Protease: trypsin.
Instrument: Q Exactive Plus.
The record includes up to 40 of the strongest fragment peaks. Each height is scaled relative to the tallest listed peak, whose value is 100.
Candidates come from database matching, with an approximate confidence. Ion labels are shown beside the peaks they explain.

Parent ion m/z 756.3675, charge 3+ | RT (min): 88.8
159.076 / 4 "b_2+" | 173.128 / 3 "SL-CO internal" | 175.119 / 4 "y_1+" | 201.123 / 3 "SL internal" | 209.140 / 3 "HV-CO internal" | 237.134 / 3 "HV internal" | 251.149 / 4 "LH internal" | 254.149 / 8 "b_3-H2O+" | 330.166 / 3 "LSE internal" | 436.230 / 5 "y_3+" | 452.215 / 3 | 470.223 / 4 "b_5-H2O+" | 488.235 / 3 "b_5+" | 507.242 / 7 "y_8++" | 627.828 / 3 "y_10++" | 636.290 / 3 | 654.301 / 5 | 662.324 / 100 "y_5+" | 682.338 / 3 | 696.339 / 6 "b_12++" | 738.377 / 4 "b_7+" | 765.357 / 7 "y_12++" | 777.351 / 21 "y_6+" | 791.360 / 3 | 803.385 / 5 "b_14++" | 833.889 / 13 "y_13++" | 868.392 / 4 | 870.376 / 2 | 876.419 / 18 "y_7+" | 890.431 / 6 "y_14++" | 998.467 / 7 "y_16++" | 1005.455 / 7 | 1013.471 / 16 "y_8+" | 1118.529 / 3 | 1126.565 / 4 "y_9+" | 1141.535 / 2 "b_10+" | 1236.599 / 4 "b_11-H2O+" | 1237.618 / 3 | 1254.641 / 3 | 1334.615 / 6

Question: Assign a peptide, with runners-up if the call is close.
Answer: {"ASLSELHC[Carbamidomethyl]DKLHVDPENFR": 0.99}

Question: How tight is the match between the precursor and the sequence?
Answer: m/z (calc) = 756.3673; error = +0.3 ppm.

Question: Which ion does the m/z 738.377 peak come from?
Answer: m/z 738.377, ion b_7+, the first 7 residues (ASLSELH), charge 1+.

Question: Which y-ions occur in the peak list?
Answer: y1, y3, y5, y6, y7, y8, y9, y10, y12, y13, y14 and y16.

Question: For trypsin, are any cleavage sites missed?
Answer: After K10; 1 in total.